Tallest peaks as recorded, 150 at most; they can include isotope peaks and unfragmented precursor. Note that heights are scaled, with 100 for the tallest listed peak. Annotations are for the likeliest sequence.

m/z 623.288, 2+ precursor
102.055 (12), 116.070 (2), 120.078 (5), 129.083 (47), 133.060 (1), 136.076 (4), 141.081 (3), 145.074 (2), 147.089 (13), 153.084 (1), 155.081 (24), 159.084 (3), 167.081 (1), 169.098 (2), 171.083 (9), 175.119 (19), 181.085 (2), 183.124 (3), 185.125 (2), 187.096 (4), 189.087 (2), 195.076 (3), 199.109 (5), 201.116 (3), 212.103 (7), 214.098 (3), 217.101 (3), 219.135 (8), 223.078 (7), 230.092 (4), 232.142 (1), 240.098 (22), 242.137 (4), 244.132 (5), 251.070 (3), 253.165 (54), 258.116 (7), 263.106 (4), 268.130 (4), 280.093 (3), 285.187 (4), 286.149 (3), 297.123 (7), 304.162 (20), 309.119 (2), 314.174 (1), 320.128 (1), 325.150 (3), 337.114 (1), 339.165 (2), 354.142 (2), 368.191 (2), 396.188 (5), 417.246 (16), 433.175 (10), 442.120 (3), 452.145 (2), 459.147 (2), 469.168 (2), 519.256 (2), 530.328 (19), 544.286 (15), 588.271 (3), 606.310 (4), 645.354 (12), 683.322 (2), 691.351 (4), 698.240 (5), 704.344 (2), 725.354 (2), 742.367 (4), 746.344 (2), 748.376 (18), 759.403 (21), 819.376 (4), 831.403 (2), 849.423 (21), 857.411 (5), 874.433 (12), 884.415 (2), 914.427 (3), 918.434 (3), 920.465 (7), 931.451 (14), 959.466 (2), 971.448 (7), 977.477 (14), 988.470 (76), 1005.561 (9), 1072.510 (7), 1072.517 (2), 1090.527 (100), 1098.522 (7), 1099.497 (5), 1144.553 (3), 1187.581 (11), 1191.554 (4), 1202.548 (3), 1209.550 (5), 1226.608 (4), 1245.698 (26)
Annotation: 175.119 = y1 +R | 304.162 = y2 +E | 417.246 = y3 +I | 530.328 = y4 +L | 645.354 = y5 +D | 759.403 = y6 +N | 874.433 = y7 +D | 931.451 = y8 +G | 988.470 = y9 +G | 286.149 = y2-18 | 314.174 = y5-18^2 | 742.367 = y6-17 | 857.411 = y7-17 | 914.427 = y8-17 | 971.448 = y9-17 | 1098.522 = y10-18 | 1099.497 = y10-17 | 240.098 = b2-18 | 297.123 = b3-18 | 354.142 = b4-18 | 469.168 = b5-18 | 698.240 = b7-18 | 102.055 = a1
Candidate: EQGGDNDLIER - firm
Modifications: none; Molecular formula: C49H80N16O22; Explained intensity: 34%; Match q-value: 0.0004; Neutral mass: 1244.561 Da; Order not fixed by the main ion series: E1-Q2

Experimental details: Digestion protease: trypsin.